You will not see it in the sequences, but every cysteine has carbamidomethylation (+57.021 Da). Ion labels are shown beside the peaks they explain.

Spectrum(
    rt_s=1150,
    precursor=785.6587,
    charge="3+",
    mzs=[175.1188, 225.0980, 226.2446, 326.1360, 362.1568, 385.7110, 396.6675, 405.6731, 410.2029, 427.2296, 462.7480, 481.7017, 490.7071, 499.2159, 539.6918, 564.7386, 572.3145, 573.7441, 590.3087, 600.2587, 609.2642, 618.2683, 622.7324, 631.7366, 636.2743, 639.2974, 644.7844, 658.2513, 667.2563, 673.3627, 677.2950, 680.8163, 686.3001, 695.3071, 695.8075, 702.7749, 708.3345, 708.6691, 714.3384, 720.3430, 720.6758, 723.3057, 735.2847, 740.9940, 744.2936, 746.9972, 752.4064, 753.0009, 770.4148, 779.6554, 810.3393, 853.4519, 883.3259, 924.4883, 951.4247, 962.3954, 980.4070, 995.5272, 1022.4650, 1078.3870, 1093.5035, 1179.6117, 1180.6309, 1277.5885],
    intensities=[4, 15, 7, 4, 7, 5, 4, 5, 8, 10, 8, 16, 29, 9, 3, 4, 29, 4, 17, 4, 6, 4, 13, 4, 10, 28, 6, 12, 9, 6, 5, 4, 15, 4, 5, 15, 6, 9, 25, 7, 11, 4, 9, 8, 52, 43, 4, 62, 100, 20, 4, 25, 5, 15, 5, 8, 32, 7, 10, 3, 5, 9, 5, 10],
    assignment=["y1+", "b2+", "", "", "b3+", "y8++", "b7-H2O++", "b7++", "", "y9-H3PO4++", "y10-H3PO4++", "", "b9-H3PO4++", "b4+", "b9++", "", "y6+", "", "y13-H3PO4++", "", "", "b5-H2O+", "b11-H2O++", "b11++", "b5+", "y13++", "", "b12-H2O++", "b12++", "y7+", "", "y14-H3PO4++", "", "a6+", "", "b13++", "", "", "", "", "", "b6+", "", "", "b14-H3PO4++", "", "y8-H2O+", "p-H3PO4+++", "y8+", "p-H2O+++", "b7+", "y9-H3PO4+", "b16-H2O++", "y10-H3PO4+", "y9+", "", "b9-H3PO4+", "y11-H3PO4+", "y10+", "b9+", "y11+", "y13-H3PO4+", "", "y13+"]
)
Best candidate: HSHHHSSST[Phospho]PSAAT[Phospho]PTPTAGAR
Confidence in the match: 75%
Other candidates: HSHHHSSS[Phospho]TPSAAT[Phospho]PTPTAGAR - 15%; HSHHHSS[Phospho]STPSAAT[Phospho]PTPTAGAR - 10%
Too few site-determining ions to place the modification firmly.
Neutral mass: 2353.954 Da

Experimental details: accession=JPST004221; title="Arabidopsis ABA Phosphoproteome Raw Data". Taxonomy: Arabidopsis thaliana. Sample conditions: strain: Col-0; genotype: wild type; material: shoot; treatment: abscisic acid (ABA); dose: 50 µM; time: 90 min; extract: phosphopeptide enrichment (HAMMOC). Digestion enzyme: trypsin. The instrument was Q Exactive, and the fragmentation method was HCD.